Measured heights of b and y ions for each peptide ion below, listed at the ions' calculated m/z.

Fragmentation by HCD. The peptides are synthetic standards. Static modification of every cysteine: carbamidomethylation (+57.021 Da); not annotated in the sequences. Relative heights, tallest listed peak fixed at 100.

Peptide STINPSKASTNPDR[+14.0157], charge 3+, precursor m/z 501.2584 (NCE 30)
<peaks>
(189.087 21) (b2)
(189.135 16) (y1)
(201.111 3) (y3 2+)
(302.171 3) (b3)
(401.214 27) (y3)
(416.214 2) (b4)
(451.738 12) (y8 2+)
(495.254 18) (y9 2+)
(515.257 12) (y4)
(543.781 100) (y10 2+)
(600.802 44) (y11 2+)
(616.305 14) (y5)
(657.344 15) (y12 2+)
(703.337 27) (y6)
(774.374 48) (y7)
(902.469 10) (y8)
(989.501 8) (y9)
(1086.554 4) (y10)
</peaks>

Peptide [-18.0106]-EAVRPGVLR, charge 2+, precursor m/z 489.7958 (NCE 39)
<peaks>
(175.119 61) (y1)
(183.076 2) (b2)
(271.176 29) (y5 2+)
(282.145 5) (b3)
(288.203 10) (y2)
(387.271 3) (y3)
(438.246 24) (b4)
(444.293 11) (y4)
(541.346 100) (y5)
(592.320 15) (b6)
(691.389 30) (b7)
(804.473 13) (b8)
</peaks>

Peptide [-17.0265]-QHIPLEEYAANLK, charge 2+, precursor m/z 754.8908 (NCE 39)
<peaks>
(147.113 3) (y1)
(249.098 100) (b2)
(260.197 3) (y2)
(340.192 9) (y6 2+)
(362.182 8) (b3)
(374.240 4) (y3)
(445.277 5) (y4)
(469.235 8) (y8 2+)
(516.314 4) (y5)
(679.377 3) (y6)
(808.420 1) (y7)
(937.463 2) (y8)
(1050.547 1) (y9)
(1147.599 4) (y10)
</peaks>

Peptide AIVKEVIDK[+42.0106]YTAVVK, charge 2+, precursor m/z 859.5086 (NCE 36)
<peaks>
(147.113 57) (y1)
(185.128 100) (b2)
(246.181 46) (y2)
(284.197 41) (b3)
(416.287 12) (y4)
(517.334 18) (y5)
(541.334 51) (b5)
(589.345 18) (y10 2+)
(640.403 39) (b6)
(680.398 12) (y6)
(753.487 22) (b7)
(850.503 21) (y7)
(868.514 16) (b8)
(965.530 14) (y8)
(1038.619 16) (b9)
(1177.683 19) (y10)
(1306.725 49) (y11)
</peaks>

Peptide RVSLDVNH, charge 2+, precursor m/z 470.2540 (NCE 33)
<peaks>
(156.077 100) (y1)
(256.177 2) (b2)
(270.120 15) (y2)
(343.209 2) (b3)
(369.188 6) (y3)
(456.293 4) (b4)
(571.320 83) (b5)
(670.388 18) (b6)
(684.331 1) (y6)
(784.431 54) (b7)
</peaks>

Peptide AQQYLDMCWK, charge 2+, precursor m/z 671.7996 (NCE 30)
<peaks>
(147.113 23) (y1)
(200.103 92) (b2)
(328.162 32) (b3)
(333.192 17) (y2)
(493.223 28) (y3)
(624.263 44) (y4)
(739.290 68) (y5)
(852.374 57) (y6)
(1015.438 100) (y7)
(1143.496 57) (y8)
</peaks>

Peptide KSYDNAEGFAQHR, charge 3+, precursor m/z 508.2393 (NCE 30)
<peaks>
(175.119 16) (y1)
(216.134 5) (b2)
(220.622 3) (y3 2+)
(256.140 13) (y4 2+)
(304.637 4) (b5 2+)
(312.178 27) (y2)
(329.675 23) (y5 2+)
(358.185 29) (y6 2+)
(404.677 7) (b7 2+)
(422.707 8) (y7 2+)
(433.188 5) (b8 2+)
(440.236 36) (y3)
(458.225 5) (y8 2+)
(494.225 15) (b4)
(506.722 3) (b9 2+)
(511.274 82) (y4)
(515.247 7) (y9 2+)
(572.760 10) (y10 2+)
(608.267 27) (b5)
(654.292 10) (y11 2+)
(658.342 23) (y5)
(679.305 38) (b6)
(697.808 42) (y12 2+)
(715.363 100) (y6)
(808.347 10) (b7)
(844.406 27) (y7)
(865.369 27) (b8)
(915.443 4) (y8)
(1012.437 8) (b9)
(1144.513 5) (y10)
</peaks>

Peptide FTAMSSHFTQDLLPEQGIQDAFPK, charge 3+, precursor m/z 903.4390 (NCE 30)
<peaks>
(147.113 7) (y1)
(244.166 51) (y2)
(249.123 14) (b2)
(320.160 2) (b3)
(391.234 12) (y3)
(462.271 11) (y4)
(502.264 2) (y9 2+)
(577.298 9) (y5)
(615.312 69) (y11 2+)
(627.266 47) (b11 2+)
(671.854 5) (y12 2+)
(683.808 5) (b12 2+)
(705.357 15) (y6)
(762.324 9) (b7)
(818.441 5) (y7)
(875.462 29) (y8)
(909.392 12) (b8)
(1003.521 18) (y9)
(1010.440 9) (b9)
(1132.563 10) (y10)
(1138.499 3) (b10)
(1229.616 100) (y11)
(1230.597 48) (y22 2+)
(1253.526 49) (b11)
(1342.700 2) (y12)
(1366.610 39) (b12)
(1479.694 31) (b13)
</peaks>

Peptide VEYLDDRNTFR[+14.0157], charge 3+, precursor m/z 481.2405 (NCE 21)
<peaks>
(229.118 17) (b2)
(354.201 1) (y5 2+)
(392.182 2) (b3)
(411.714 6) (y6 2+)
(469.228 5) (y7 2+)
(525.770 10) (y8 2+)
(607.302 100) (y9 2+)
(671.823 29) (y10 2+)
</peaks>

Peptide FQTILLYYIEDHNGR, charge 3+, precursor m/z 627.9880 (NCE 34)
<peaks>
(175.119 38) (y1)
(232.140 8) (y2)
(276.134 58) (b2)
(299.638 6) (y5 2+)
(346.183 18) (y3)
(377.182 25) (b3)
(420.702 9) (y7 2+)
(483.242 74) (y4)
(502.233 18) (y8 2+)
(583.765 31) (y9 2+)
(598.269 38) (y5)
(640.307 28) (y10 2+)
(696.849 27) (y11 2+)
(727.312 76) (y6)
(753.391 7) (y12 2+)
(803.915 15) (y13 2+)
(840.396 88) (y7)
(1003.459 100) (y8)
(1166.522 91) (y9)
(1279.607 30) (y10)
(1392.691 18) (y11)
</peaks>

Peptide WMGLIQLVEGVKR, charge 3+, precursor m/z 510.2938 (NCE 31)
<peaks>
(175.119 19) (y1)
(230.156 5) (y4 2+)
(294.677 5) (y5 2+)
(303.214 7) (y2)
(318.127 13) (b2)
(344.211 10) (y6 2+)
(375.149 8) (b3)
(400.753 7) (y7 2+)
(402.282 4) (y3)
(459.304 47) (y4)
(464.782 18) (y8 2+)
(488.233 4) (b4)
(521.324 39) (y9 2+)
(577.866 16) (y10 2+)
(588.346 88) (y5)
(601.317 8) (b5)
(606.377 100) (y11 2+)
(671.897 52) (y12 2+)
(687.415 71) (y6)
(729.375 6) (b6)
(800.499 54) (y7)
(842.459 3) (b7)
(928.557 36) (y8)
(1041.641 7) (y9)
</peaks>

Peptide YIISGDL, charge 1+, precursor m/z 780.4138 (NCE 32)
<peaks>
(132.102 7) (y1)
(247.129 15) (y2)
(277.155 100) (b2)
(304.150 6) (y3)
(390.239 12) (b3)
(391.182 20) (y4)
(477.271 6) (b4)
(504.266 17) (y5)
(649.319 5) (b6)
</peaks>